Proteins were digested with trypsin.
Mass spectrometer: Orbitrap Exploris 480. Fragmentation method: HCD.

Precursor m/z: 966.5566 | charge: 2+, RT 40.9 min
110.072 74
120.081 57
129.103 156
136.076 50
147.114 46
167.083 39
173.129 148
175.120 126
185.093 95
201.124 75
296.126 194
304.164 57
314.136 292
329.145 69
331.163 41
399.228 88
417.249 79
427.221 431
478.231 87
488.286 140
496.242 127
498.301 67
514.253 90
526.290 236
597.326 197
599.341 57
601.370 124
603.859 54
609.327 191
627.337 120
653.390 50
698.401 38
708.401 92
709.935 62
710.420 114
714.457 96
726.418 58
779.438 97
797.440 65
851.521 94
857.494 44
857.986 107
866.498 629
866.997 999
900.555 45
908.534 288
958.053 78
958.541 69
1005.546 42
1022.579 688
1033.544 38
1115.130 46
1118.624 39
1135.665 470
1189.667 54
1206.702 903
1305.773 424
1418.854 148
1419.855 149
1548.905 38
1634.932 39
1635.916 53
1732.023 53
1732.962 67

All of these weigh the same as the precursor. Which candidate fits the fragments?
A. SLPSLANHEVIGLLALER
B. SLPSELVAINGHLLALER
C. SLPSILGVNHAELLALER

B, peptide SLPSELVAINGHLLALER. Looking at matched b and y ions, we get 10 for A, 22 for B and 11 for C.

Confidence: very strong, 99%
Peak labels: 110.072 is imm(H); 167.083 is internal PS-H2O; 173.129 is a2; 175.120 is y1; 185.093 is internal PS; 201.124 is b2; 296.126 is internal PSE-H2O; 304.164 is y2; 314.136 is internal PSE; 417.249 is y3; 427.221 is internal LPSE; 488.286 is y4; 496.242 is b5-H2O; 514.253 is b5; 526.290 is internal PSELV; 597.326 is internal PSELVA; 599.341 is a6; 601.370 is y5; 603.859 is y11^2; 609.327 is b6-H2O; 627.337 is b6; 653.390 is y12^2; 708.401 is b7-H2O; 709.935 is y13^2; 714.457 is y6; 779.438 is b8-H2O; 797.440 is b8; 851.521 is y7; 857.494 is y16-H2O^2; 857.986 is y16-NH3^2; 866.498 is y16^2; 866.997 is y16^2 iso1; 908.534 is y8; 1005.546 is y9-NH3; 1022.579 is y9; 1135.665 is y10; 1189.667 is y11-NH3; 1206.702 is y11; 1305.773 is y12; 1418.854 is y13; 1419.855 is y13 iso1; 1634.932 is y15